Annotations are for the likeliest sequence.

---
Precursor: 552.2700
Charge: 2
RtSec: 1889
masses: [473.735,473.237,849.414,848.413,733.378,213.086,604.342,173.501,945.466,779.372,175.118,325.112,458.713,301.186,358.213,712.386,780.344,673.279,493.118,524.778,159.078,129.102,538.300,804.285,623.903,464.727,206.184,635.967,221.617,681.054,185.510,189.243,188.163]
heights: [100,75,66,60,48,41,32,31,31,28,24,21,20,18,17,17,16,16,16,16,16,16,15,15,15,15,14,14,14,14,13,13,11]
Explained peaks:
m/z 473.24: y(8)^2
m/z 849.41: y(7) M+1
m/z 848.41: y(7)
m/z 604.34: y(5)
m/z 945.47: y(8)
m/z 175.12: y(1)
m/z 159.08: b(2)
m/z 464.73: y(8)-17^2
Candidate sequences:
1) ASPDESQTLR (99%)
Calculated mass: 1102.5255 Da
Mass error: -0.0 ppm
Matched intensity: 36%
Cleavages seen: 4 of 9
Source protein: Disks large-associated protein 1 (Dlgap1, Q9D415)
Position in protein: 168-177
Protein's organism: Mus musculus

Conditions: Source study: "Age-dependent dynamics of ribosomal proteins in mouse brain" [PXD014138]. This one is from Mus musculus. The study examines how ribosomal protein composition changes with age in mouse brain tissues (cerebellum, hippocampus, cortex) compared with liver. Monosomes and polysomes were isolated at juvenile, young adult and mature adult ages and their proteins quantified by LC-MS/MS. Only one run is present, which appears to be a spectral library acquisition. Recorded for this sample: strain: CD-1 IGS. The digesting enzyme was trypsin. Instrument = Orbitrap Fusion.